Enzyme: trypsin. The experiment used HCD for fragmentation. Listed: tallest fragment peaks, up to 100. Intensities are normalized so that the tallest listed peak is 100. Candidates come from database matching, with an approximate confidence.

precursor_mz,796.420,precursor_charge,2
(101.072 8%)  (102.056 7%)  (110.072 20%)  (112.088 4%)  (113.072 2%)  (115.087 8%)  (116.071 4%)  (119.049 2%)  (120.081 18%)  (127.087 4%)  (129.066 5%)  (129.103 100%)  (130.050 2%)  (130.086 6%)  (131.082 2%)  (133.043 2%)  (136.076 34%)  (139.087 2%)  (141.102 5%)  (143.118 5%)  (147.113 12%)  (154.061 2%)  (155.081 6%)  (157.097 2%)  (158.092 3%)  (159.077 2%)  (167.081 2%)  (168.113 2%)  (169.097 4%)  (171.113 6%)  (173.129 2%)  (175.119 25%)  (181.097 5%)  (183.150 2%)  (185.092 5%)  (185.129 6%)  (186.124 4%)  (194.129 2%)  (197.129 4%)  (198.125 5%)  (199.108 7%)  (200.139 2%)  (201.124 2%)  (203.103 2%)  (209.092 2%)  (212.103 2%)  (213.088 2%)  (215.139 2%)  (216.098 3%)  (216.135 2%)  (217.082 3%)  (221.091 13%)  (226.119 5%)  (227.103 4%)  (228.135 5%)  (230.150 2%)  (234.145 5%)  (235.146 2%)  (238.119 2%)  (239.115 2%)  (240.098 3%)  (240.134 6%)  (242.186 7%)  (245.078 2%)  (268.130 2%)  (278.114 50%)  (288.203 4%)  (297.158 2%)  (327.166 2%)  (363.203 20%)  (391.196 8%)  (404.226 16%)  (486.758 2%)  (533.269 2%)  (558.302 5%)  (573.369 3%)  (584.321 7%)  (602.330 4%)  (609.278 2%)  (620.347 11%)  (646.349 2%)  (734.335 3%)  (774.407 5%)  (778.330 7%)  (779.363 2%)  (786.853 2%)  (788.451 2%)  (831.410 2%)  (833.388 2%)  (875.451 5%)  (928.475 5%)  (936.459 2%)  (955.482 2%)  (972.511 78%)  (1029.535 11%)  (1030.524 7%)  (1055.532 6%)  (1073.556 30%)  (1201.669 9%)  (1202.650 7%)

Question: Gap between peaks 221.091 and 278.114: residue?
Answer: The spacing of 57.023 matches glycine (G), whose residue mass is 57.021.

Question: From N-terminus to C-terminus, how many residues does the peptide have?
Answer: Peptide length = 15 residues.

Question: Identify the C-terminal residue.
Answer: Arginine [R].

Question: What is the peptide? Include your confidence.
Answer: YGGLKTPTQLEGATR - 90%

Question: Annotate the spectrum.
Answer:
101.072	Imm-Q
102.056	Imm-E
112.088	Imm-R-NH3
129.066	int GA
136.076	Imm-Y
143.118	int GL-CO
158.092	y1-NH3
171.113	int GL
175.119	y1
181.097	int TP-H2O
199.108	int TP
221.091	b2
228.135	int GGL
230.150	int KT
242.186	int LK
278.114	b3
327.166	int PTQ
363.203	a4
391.196	b4
404.226	y4
486.758	y9(2+)
533.269	y5
602.330	b6-H2O
620.347	b6
646.349	y6
774.407	y7
875.451	y8
928.475	b9-H2O
955.482	y9-NH3
972.511	y9
1055.532	y10-H2O
1073.556	y10
1201.669	y11

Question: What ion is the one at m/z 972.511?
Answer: m/z 972.511 is labelled y9, which refers to the last 9 residues (PTQLEGATR), charge 1+.

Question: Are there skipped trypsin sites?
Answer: No cut occurred after K5, so the count is 1.

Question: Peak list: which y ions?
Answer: y1, y4, y5, y6, y7, y8, y9, y10 and y11.

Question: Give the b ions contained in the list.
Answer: b2, b3, b4 and b6.